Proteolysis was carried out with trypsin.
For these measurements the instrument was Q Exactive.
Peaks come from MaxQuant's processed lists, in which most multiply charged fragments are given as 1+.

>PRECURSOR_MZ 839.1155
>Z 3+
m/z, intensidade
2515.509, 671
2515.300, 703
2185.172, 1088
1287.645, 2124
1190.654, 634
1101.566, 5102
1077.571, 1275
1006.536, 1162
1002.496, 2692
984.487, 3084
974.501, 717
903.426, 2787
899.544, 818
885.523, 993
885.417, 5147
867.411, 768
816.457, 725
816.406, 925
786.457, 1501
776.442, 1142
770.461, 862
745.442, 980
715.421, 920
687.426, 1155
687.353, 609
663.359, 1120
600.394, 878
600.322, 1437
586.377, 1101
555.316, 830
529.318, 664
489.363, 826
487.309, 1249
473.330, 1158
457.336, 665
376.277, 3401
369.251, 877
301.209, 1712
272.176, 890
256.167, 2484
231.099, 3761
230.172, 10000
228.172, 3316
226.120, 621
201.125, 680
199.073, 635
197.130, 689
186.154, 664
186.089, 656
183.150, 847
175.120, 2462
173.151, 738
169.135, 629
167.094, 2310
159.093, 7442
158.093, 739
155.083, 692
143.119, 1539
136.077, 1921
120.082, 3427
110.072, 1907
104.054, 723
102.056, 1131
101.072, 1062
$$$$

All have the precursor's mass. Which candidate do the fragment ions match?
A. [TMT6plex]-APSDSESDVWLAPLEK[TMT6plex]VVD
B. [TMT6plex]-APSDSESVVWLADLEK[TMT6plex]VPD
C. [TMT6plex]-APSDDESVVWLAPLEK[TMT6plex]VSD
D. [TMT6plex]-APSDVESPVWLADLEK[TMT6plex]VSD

Select B ([TMT6plex]-APSDSESVVWLADLEK[TMT6plex]VPD).

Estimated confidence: high
Fragment matches: y(2) 231.10, y(4) 687.43, y(5) 816.46, b(1) 301.21, b(4) 600.32, b(5) 687.35, b(6) 816.41, b(7) 903.43, b(8) 1002.50, b(9) 1101.57, b(10) 1287.65, b(7)-H2O 885.42, b(8)-H2O 984.49, a(8) 974.50, int EK[TMT6plex]V 586.38, int LEK[TMT6plex] 600.39, int DLEK[TMT6plex] 715.42, imm(E) 102.06, imm(W) 159.09, cleaved tag 230.17